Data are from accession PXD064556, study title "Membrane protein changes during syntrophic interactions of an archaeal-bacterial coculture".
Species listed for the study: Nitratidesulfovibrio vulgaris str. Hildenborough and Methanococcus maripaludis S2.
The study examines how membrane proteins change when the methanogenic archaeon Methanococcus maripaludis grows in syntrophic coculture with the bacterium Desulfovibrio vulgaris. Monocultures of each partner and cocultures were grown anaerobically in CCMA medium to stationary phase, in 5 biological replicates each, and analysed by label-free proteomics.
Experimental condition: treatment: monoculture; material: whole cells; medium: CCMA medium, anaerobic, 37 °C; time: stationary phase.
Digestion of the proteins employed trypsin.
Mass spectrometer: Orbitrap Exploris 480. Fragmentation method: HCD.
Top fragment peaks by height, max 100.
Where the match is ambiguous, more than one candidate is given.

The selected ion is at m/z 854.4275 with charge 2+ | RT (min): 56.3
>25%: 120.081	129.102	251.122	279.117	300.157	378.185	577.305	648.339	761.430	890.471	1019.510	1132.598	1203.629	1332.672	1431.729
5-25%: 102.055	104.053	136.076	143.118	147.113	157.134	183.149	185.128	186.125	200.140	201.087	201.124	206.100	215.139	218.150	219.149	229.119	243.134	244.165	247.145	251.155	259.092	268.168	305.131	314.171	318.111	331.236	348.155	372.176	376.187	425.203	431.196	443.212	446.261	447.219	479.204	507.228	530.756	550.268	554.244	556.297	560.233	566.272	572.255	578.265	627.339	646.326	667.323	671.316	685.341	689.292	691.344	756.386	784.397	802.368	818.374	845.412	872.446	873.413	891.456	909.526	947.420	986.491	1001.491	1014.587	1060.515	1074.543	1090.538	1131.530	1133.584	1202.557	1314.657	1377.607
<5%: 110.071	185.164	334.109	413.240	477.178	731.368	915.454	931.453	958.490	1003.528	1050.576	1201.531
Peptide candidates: not identified
Precursor neutral mass: 1706.840 Da